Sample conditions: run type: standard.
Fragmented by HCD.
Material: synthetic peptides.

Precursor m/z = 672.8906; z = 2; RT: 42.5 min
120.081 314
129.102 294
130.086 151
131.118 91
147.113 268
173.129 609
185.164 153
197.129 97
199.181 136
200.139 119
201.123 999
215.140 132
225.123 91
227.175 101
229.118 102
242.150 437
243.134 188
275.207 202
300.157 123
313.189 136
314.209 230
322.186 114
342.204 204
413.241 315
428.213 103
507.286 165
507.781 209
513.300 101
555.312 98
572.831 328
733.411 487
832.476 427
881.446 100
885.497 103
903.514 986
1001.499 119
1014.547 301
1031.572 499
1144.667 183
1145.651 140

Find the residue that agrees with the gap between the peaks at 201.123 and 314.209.
Difference 113.086, in line with leucine or isoleucine (L/I) (residue mass 113.084).

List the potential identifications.
1) SLLQAVSELEKK	99%

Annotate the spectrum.
y(1)-H2O = 129.10, y(1)-NH3 = 130.09, y(1) = 147.11, a(2) = 173.13, int(LL-CO) = 199.18, b(2) = 201.12, int(EL-CO) = 215.14, int(EL-H2O) = 225.12, int(LL) = 227.18, int(LQ) = 242.15, int(EL) = 243.13, y(2) = 275.21, int(LQA) = 313.19, b(3) = 314.21, y(9)-H2O(2+) = 507.29, y(9)-NH3(2+) = 507.78, b(5) = 513.30, y(10)(2+) = 572.83, y(6) = 733.41, y(7) = 832.48, y(8)-H2O = 885.50, y(8) = 903.51, y(9)-NH3 = 1014.55, y(9) = 1031.57, y(10) = 1144.67